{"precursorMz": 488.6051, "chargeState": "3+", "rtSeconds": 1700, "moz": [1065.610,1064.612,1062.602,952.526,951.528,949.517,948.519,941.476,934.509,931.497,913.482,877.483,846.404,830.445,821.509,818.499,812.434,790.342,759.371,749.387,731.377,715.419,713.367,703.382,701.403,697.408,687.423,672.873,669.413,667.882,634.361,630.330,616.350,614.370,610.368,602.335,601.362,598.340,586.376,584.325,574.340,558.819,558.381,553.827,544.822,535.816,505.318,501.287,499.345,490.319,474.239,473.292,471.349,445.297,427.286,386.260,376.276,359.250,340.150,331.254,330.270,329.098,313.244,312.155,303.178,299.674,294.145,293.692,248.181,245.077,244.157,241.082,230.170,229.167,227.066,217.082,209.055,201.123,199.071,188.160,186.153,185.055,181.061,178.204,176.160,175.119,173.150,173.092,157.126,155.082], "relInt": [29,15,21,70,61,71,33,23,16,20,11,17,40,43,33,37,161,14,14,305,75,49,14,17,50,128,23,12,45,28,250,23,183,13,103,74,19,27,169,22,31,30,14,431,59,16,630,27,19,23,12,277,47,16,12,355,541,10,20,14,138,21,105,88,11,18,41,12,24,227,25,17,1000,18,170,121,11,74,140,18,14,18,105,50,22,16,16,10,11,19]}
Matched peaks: 376.276 is y1; 505.318 is y2; 634.361 is y3; 749.387 is y4; 553.827 is y5++; 610.368 is y6++; 667.882 is y7++; 245.077 is b2; 715.419 is b4; 830.445 is b5; 359.250 is y1-NH3; 244.157 is y2-H2O++; 616.350 is y3-H2O; 731.377 is y4-H2O; 544.822 is y5-H2O++; 601.362 is y6-H2O++; 227.066 is b2-H2O; 340.150 is b3-H2O; 697.408 is b4-H2O; 812.434 is b5-H2O; 941.476 is b6-H2O; 217.082 is a2; 687.423 is a4; 445.297 is int K(+229.16)D-CO; 471.349 is int IK(+229.16); 473.292 is int K(+229.16)D; 584.325 is int K(+229.16)DE-H2O; 586.376 is int DIK(+229.16); 602.335 is int K(+229.16)DE; 701.403 is int DIK(+229.16)D; 230.170 is intact tag
Putative peptide: EDIK(+229.16)DEEK(+229.16)
Confidence: firm
Modified residues: a TMT 6/10/11-plex tag on K4 and a TMT 6/10/11-plex tag on K8 | Calculated mass: 1462.7921 Da | Precursor error: +0.9 ppm | Neutral mass: 1462.793 Da

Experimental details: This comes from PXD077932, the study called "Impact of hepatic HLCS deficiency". The sample analysed here came from Mus musculus. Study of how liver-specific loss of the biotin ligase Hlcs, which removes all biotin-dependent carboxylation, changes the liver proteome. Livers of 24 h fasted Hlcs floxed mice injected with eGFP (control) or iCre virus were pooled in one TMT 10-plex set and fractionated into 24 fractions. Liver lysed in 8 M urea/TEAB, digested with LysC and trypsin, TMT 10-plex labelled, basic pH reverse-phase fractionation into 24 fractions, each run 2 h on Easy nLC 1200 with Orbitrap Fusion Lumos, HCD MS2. Sample conditions: run type: fraction series; material: liver; genotype: Hlcs floxed; time: 24 h fasted; tmt mix: eGFP-injected control and iCre-injected Hlcs liver knockout; fraction: 13. The protease used was trypsin. Mass spectrometer Orbitrap Fusion Lumos, fragmentation HCD.